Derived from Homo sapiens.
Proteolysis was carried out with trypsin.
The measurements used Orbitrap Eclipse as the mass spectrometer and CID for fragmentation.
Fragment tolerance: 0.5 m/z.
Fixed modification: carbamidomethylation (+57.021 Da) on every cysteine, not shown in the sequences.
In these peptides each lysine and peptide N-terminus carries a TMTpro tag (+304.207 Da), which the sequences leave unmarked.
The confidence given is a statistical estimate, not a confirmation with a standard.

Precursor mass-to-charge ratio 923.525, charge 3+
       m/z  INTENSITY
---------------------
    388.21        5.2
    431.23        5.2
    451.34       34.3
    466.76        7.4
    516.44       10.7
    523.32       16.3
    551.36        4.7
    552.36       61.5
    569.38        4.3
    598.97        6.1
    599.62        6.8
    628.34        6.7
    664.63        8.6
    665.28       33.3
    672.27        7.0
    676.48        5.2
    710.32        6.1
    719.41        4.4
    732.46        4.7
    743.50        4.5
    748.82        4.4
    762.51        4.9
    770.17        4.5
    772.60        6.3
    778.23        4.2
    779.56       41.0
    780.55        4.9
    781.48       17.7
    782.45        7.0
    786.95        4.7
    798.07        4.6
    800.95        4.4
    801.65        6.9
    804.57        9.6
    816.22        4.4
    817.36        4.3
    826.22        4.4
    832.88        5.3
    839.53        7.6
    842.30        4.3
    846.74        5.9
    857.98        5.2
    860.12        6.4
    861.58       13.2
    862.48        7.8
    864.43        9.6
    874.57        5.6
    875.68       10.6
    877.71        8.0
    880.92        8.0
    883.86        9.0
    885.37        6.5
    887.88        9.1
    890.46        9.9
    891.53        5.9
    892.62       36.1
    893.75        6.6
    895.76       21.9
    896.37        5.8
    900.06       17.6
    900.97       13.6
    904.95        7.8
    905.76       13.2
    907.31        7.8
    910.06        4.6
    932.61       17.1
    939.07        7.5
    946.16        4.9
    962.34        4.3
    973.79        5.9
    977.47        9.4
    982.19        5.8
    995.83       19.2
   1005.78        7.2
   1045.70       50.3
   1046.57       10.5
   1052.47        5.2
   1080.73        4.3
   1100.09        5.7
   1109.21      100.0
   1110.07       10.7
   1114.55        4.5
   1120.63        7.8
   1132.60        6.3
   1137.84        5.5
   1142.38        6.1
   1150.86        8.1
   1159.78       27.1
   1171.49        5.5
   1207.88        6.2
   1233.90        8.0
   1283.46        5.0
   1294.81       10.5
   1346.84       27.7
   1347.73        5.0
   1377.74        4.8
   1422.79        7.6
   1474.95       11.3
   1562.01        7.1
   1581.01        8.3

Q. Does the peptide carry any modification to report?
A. No, none.

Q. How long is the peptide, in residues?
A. Number of residues: 21.

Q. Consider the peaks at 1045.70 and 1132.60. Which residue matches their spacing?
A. With a residue mass of 87.03, serine (S) matches the gap of 86.90.

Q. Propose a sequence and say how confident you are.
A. SGLNQGAISTLQSSDILNLTK
Certainty: 0.99
Alternatives: none close

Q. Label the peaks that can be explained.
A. {"y1": 451.34, "b8^2": 523.32, "y2": 552.36, "b11-18^2 or y3": 665.28, "b4": 676.48, "y4-17": 762.51, "y4": 779.56, "y4 isotope": 780.55, "b13^2": 781.48, "b5": 804.57, "b6": 861.58, "y5-17": 875.68, "y5": 892.62, "y5 isotope": 893.75, "b7": 932.61, "b16^2": 939.07, "b17^2": 995.83, "y6": 1005.78, "b8": 1045.70, "b8 isotope": 1046.57, "b19^2": 1109.21, "b9": 1132.60, "b20-18^2": 1150.86, "b20^2": 1159.78, "y8": 1207.88, "y9": 1294.81, "b11": 1346.84, "b11 isotope": 1347.73, "y10": 1422.79, "b12": 1474.95, "b13": 1562.01}